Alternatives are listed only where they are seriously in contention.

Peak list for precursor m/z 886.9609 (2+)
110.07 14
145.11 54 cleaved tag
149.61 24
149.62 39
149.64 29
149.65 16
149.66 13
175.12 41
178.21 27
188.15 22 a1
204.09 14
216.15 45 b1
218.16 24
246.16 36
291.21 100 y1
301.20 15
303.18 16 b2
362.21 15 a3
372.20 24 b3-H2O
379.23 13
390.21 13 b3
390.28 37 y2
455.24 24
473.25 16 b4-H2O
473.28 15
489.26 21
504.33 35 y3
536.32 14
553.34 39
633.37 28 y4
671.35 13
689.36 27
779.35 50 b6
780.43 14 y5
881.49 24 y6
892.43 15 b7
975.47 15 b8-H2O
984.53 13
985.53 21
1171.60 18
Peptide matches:
- (itraq4)-ASSTC(cam)QLTFENVK(itraq4)	0.99
Chemical formula: C70[13C]6H125N19[15N]2O25S | Calculated mass: 1771.9018 Da | Mass error: +3.1 ppm | Bond coverage: 10 of 12 | From protein: Short/branched chain specific acyl-CoA dehydrogenase, mitochondrial (Acadsb, Q9DBL1) | Protein positions: 257-269 | Organism: Mus musculus | Precursor neutral mass: 1771.907 Da

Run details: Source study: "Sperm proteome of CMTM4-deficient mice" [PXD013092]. organism=Mus musculus. Proteins were digested with trypsin. Which instrument? Q Exactive.